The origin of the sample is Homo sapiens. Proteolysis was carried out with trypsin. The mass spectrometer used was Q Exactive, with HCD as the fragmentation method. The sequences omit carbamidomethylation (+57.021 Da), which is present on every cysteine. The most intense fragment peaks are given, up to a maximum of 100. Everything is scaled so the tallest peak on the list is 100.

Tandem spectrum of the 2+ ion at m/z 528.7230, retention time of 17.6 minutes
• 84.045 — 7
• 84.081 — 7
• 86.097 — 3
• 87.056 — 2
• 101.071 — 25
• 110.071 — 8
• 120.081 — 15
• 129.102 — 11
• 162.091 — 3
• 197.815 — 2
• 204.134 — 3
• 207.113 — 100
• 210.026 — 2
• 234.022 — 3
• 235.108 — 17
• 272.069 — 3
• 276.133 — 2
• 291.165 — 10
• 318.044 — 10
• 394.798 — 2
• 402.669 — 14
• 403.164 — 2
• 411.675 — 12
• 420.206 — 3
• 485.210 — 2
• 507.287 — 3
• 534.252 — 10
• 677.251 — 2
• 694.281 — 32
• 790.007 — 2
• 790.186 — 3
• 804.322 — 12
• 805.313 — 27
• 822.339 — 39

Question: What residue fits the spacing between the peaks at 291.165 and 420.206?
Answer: For a gap of 129.041, the match is glutamate (E), with residue mass 129.043.

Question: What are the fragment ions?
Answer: {"204.13": "y2", "291.17": "y3", "420.21": "y4", "534.25": "y5", "694.28": "y6", "822.34": "y7", "411.68": "y7++", "485.21": "y8++", "235.11": "b2", "129.10": "y1-H2O", "677.25": "y6-NH3", "804.32": "y7-H2O", "805.31": "y7-NH3", "402.67": "y7-H2O++", "403.16": "y7-NH3++", "207.11": "a2", "276.13": "internal FQ", "84.05": "E-H2O immonium", "84.08": "K-NH3 immonium", "87.06": "N immonium", "101.07": "Q immonium", "120.08": "F immonium"}

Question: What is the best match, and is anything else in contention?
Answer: SFQCNESGK
Assignment confidence: 99%